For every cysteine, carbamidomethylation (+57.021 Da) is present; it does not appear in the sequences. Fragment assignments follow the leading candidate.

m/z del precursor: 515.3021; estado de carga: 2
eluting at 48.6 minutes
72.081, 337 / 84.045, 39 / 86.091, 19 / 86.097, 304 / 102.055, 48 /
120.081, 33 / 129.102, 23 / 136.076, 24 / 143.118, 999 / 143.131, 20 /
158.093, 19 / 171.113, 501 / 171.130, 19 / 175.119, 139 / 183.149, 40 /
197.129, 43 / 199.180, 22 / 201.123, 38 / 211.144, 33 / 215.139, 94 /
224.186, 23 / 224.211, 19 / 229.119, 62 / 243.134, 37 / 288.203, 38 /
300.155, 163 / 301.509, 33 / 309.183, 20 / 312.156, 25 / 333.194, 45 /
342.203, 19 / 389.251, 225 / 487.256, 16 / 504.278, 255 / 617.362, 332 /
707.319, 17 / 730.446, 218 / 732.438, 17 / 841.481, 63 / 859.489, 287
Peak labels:
72.081: Imm-V
84.045: Imm-E-H2O
86.097: Imm-L/I
102.055: Imm-E
143.118: a2
158.093: y1-NH3
171.113: b2
175.119: y1
197.129: internal TL-H2O
201.123: internal VE-CO
215.139: internal TL
229.119: internal VE
243.134: internal EL
288.203: y2
300.155: b3
309.183: y5 2+
342.203: internal VEL
389.251: y3
487.256: y4-NH3
504.278: y4
617.362: y5
730.446: y6
841.481: y7-H2O
859.489: y7
Possible peptides:
1) AVELLDTLR, high
Molecular formula: C45H80N12O15
Calculated mass: 1028.5866 Da
Mass error: +2.9 ppm
Intensity explained: 91%
Cleavages seen: 7 of 8
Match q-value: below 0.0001
Protein: Transcriptional regulator (OGH68_15775, A0ABY6I717)
Residues: 416-424
Observed mass: 1028.590 Da

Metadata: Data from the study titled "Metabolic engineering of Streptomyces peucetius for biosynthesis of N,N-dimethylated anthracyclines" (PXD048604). The sample derives from Streptomyces peucetius subsp. caesius. The proteins underwent trypsin digestion. Acquisition: HCD on Q Exactive HF.